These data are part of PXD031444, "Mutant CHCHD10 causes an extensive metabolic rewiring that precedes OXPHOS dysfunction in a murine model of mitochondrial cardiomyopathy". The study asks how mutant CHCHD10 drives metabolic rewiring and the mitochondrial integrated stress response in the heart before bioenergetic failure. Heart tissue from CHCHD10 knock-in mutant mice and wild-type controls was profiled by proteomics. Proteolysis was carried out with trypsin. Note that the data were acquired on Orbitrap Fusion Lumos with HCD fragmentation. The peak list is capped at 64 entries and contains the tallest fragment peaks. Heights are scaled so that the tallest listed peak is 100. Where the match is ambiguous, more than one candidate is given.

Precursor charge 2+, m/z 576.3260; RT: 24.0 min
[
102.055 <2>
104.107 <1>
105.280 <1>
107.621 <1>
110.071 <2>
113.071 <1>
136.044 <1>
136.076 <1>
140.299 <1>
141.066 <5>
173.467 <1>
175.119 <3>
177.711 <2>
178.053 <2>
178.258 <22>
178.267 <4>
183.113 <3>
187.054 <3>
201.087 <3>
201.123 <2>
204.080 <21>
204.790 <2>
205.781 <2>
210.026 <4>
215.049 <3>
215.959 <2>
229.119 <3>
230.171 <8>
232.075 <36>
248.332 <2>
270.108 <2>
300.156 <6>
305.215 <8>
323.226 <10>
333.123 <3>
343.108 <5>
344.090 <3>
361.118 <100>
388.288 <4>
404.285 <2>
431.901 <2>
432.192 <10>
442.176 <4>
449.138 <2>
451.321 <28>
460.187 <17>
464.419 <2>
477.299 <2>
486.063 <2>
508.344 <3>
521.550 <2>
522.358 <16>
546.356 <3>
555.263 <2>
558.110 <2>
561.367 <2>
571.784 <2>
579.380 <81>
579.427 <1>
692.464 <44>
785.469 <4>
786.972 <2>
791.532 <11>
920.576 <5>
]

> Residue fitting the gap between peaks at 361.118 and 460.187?
A difference of 99.069 is observed; it matches valine (V), residue mass 99.068.

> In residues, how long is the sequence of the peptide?
Its length is 8 residues.

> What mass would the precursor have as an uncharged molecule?
Using (m/z − 1.00728) × 2, the mass is 1150.637 Da.

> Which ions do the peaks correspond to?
{"451.321": "y(1)", "522.358": "y(2)", "579.380": "y(3)", "692.464": "y(4)", "791.532": "y(5)", "920.576": "y(6)", "232.075": "b(2)", "361.118": "b(3)", "460.187": "b(4)", "561.367": "y(3)-H2O", "343.108": "b(3)-H2O", "442.176": "b(4)-H2O", "555.263": "b(5)-H2O", "204.080": "a(2)", "333.123": "a(3)", "432.192": "a(4)", "201.087": "internal-AE", "201.123": "internal-EV-CO", "229.119": "internal-EV", "300.156": "internal-AEV", "102.055": "imm E", "305.215": "tag ion"}

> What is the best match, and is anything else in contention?
C(cam)AEVIGAK(tmtpro)
How sure: 99%

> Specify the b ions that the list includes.
b2, b3 and b4.

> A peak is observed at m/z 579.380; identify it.
m/z 579.380 corresponds to y(3), i.e. the last 3 residues (GAK), charge 1+.